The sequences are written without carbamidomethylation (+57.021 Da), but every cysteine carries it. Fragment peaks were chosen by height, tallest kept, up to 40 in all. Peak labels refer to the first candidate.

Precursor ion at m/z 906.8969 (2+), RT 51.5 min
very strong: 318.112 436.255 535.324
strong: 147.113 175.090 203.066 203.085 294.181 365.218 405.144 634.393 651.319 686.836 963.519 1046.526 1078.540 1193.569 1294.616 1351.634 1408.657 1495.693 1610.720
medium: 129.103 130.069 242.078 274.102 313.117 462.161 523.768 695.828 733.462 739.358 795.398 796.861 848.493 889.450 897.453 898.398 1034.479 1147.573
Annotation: 129.10 y1-H2O+ | 147.11 y1+ | 175.09 a2+ | 203.07 internal DS | 203.09 b2+ | 274.10 internal ADS | 294.18 y2+ | 318.11 b3+ | 365.22 y3+ | 405.14 b4+ | 436.26 y4+ | 462.16 b5+ | 535.32 y5+ | 634.39 y6+ | 695.83 y14-H2O++ | 733.46 y7+ | 796.86 y16-H2O++ | 848.49 y8+ | 963.52 y9+ | 1078.54 y10+ | 1193.57 y11+ | 1294.62 y12+ | 1351.63 y13+ | 1408.66 y14+ | 1495.69 y15+ | 1610.72 y16+
Candidates:
- MADSGGTDDDDVVVAAFK: 0.90
Modified residues: none; Theoretical neutral mass: 1811.7884 Da; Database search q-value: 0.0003; Species: Psylliodes chrysocephalus; Order not shown by the fragments: M1-A2

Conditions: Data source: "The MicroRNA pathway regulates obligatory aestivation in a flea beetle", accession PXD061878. organism=Psylliodes chrysocephalus. Sample details: material: whole body, adult females (pool of 4). Digested with trypsin. Recorded with HCD fragmentation (instrument: Q Exactive).